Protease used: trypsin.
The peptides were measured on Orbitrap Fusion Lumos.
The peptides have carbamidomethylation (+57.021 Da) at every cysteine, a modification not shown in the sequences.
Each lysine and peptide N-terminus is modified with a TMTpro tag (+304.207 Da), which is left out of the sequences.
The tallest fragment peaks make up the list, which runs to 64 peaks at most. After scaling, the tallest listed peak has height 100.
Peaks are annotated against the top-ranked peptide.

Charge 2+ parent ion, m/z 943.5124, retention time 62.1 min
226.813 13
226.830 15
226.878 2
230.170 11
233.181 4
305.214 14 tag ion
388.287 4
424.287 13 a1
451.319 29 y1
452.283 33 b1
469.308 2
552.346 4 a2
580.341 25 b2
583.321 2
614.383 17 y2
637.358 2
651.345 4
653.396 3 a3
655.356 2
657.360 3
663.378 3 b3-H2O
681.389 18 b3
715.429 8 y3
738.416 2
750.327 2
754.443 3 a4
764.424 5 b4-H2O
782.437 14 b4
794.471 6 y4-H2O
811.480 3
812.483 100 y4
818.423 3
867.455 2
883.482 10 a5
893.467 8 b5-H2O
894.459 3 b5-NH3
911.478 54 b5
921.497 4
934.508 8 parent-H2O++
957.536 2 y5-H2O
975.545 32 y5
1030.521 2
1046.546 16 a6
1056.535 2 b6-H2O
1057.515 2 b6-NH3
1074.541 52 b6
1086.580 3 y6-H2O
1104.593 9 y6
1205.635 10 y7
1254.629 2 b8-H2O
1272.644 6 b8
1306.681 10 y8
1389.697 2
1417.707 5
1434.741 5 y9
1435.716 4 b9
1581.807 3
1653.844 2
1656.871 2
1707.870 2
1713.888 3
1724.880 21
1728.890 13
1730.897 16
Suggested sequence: FQTTEYPTYK [0.99]
Chemical formula: C76[13C]14H134N14[15N]4O25; Calculated mass: 1885.0119 Da; Error: -0.9 ppm; Backbone bonds with an ion: 9 of 9; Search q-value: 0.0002